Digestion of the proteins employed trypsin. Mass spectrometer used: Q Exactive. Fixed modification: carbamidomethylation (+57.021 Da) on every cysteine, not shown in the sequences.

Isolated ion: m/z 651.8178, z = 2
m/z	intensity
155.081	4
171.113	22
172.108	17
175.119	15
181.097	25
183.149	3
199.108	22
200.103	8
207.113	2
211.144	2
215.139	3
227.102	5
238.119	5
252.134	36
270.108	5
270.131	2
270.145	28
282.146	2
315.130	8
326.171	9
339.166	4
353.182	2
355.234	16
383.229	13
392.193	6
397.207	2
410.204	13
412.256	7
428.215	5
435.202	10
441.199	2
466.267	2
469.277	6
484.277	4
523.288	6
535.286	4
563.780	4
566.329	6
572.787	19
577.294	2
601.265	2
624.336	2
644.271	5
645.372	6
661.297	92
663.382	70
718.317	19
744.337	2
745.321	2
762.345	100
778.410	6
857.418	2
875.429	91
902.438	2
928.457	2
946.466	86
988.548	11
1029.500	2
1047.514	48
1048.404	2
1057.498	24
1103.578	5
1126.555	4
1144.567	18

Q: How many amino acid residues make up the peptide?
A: 12 residues long.

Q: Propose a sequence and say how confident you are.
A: GTPTAITPEMER (prob. 0.90)

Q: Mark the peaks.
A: 171.113 [internal TP-CO], 175.119 [y1], 181.097 [internal TP-H2O], 199.108 [internal TP], 215.139 [internal IT], 227.102 [internal PE], 238.119 [b3-H2O], 252.134 [internal PTA-H2O], 270.145 [internal PTA], 339.166 [b4-H2O], 383.229 [internal PTAI], 410.204 [b5-H2O], 428.215 [b5], 435.202 [y3], 484.277 [internal PTAIT], 523.288 [b6-H2O], 563.780 [y10-H2O++], 572.787 [y10++], 624.336 [b7-H2O], 644.271 [y5-NH3], 661.297 [y5], 744.337 [y6-H2O], 745.321 [y6-NH3], 762.345 [y6], 857.418 [y7-H2O], 875.429 [y7], 928.457 [y8-H2O], 946.466 [y8], 1029.500 [y9-H2O], 1047.514 [y9], 1126.555 [y10-H2O], 1144.567 [y10]